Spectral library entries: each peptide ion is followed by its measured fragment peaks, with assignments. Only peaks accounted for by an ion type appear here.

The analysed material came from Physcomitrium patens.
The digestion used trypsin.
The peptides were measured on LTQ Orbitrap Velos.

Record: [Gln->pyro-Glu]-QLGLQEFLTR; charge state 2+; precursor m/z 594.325
175.119 15 (y1);
258.108 15 (int. QE);
276.167 37 (y2);
299.172 12 (int. GLQ);
367.234 80 (a4);
388.208 69 (y6-H2O²⁺);
389.250 75 (y3);
395.227 40 (b4);
523.287 45 (b5);
536.319 182 (y4);
652.329 104 (b6);
665.361 662 (y5);
776.397 316 (y6-NH3);
793.420 999 (y6)
Probability: 99%